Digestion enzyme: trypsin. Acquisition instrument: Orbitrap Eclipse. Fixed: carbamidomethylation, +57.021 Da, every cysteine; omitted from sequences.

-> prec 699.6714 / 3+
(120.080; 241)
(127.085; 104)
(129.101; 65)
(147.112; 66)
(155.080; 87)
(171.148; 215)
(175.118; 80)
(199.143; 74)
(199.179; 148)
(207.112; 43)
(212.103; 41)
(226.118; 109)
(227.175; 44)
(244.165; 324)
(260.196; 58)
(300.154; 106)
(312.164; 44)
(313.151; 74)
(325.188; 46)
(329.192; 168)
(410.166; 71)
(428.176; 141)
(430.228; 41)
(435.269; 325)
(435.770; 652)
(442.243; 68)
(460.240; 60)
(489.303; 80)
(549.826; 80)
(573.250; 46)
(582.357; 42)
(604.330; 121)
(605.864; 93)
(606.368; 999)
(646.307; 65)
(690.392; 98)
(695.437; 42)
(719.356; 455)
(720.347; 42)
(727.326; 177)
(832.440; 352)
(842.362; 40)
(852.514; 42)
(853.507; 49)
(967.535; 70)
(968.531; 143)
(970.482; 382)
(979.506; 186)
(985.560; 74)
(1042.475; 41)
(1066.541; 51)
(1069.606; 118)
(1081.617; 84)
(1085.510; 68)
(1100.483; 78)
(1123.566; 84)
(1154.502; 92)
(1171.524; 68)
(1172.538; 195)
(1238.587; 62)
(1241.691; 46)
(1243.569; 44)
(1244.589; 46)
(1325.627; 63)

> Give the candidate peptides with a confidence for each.
* VVSGSVDQSDGSFLDDTQLK: very strong, 99%

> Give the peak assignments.
mz,ion
120.08,imm F
129.10,y1-H2O
147.11,y1
171.15,a2
199.14,b2
260.20,y2
325.19,b4-H2O
430.23,b5
489.30,y4
604.33,y5
719.36,y6
832.44,y7
979.51,y8
1066.54,y9
1100.48,b12-H2O
1123.57,y10
1238.59,y11
1325.63,y12

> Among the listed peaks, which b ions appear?
b2 and b5.

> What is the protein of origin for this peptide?
Ferredoxin (KIW84_074410, A0A9D4VU09, Pisum sativum), residues 110 to 129.

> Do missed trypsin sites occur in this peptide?
It has none.